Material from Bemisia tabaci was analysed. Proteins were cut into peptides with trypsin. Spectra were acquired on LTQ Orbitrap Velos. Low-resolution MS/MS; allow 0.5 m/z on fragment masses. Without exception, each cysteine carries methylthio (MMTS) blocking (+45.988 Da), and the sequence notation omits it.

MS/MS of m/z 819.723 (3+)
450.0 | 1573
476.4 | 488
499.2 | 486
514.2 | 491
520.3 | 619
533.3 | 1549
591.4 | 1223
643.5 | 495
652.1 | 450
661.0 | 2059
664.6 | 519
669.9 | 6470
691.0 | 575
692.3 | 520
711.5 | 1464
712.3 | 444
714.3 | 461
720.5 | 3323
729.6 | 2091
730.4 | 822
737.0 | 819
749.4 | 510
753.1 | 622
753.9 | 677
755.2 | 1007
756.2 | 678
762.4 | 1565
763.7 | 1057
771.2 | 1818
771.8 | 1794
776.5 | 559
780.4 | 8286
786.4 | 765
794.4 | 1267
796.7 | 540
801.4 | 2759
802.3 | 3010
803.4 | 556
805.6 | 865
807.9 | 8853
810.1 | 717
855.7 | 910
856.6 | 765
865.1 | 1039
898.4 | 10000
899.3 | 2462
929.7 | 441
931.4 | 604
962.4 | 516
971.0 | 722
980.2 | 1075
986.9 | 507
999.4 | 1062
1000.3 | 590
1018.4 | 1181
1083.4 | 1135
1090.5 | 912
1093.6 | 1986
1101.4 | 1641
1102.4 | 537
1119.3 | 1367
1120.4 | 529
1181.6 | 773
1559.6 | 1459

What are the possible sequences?
AGPSSVTETTSTPNQTPSAENQPR
Confidence in the match: 0.99
Other contenders: none

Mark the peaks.
450.0 = y8 2+, 499.2 = b6, 514.2 = y4, 661.0 = y12-H2O 2+, 669.9 = y12 2+, 711.5 = y13-H2O 2+, 714.3 = y6, 720.5 = y13 2+, 763.7 = y14 2+, 780.4 = b16 2+, 801.4 = y7, 802.3 = a9, 865.1 = y16 2+, 898.4 = y8, 899.3 = y8 isotope, 931.4 = b10, 971.0 = y18-H2O 2+, 980.2 = y18 2+, 999.4 = y9, 1018.4 = b11, 1093.6 = b22 2+, 1101.4 = b12-H2O, 1102.4 = b12-H2O isotope, 1119.3 = b12, 1120.4 = b12 isotope, 1559.6 = b16